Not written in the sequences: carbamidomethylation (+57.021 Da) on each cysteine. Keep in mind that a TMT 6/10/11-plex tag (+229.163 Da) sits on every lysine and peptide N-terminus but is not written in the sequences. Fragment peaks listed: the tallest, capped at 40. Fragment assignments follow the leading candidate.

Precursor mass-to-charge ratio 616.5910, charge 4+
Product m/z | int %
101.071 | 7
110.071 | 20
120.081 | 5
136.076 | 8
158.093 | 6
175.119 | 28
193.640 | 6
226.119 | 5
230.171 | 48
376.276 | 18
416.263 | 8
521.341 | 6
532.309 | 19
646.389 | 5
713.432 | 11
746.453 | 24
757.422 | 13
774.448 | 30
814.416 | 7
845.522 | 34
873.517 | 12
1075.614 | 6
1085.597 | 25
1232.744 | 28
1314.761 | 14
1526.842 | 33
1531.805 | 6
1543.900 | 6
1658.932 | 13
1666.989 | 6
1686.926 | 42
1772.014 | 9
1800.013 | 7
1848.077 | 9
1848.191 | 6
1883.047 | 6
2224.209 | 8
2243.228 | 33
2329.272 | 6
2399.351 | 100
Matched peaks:
175.119	y1
416.263	y3
193.640	b1++
646.389	b3
774.448	b4
873.517	b5
1085.597	b7
1686.926	b10
1800.013	b11
158.093	y1-NH3
713.432	y6-CH4SO
1314.761	y9-CH4SO
1526.842	y11-CH4SO
532.309	b2-NH3
757.422	b4-NH3
1883.047	b12-CH4SO
521.341	a2
746.453	a4
845.522	a5
1658.932	a10
1772.014	a11
814.416	int PDEKD
101.071	imm. Q
136.076	imm. Y
230.171	whole tag
Best hit: RYPQVPDEKDLM[Oxidation]TQLR - 99%
Modifications: oxidation on M12
Chemical formula: C102[13C]8H181N27[15N]2O32S
Theoretical neutral mass: 2462.3357 Da
Explained intensity: 62%
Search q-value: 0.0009
Protein match: Leucine-rich repeat and calponin homology domain-containing protein 4 (LRCH4, O75427)
Protein positions: 530-545
Protein's organism: Homo sapiens
Precursor neutral mass: 2462.335 Da

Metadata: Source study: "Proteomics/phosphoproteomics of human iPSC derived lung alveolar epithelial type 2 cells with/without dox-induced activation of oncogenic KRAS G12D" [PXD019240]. The origin of the sample is Homo sapiens. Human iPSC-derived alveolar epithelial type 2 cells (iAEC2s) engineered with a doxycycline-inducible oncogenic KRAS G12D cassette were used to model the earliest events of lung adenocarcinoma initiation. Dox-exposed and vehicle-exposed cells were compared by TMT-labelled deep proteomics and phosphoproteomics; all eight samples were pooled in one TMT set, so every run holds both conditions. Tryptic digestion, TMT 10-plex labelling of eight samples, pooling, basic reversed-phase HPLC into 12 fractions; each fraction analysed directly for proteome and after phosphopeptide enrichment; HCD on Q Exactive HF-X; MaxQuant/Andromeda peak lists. Sample conditions: strain: iPSC line with NKX2-1 GFP and SFTPC tdTomato reporters; material: iPSC-derived alveolar epithelial type 2 cells; genotype: doxycycline-inducible KRAS G12D in AAVS1; extract: whole proteome; tmt mix: doxycycline vs vehicle. Enzyme used for proteolysis: trypsin. The instrument used was Q Exactive HF-X. Fragment m/z values are singly charged equivalents where a charge could be assigned, and as recorded otherwise.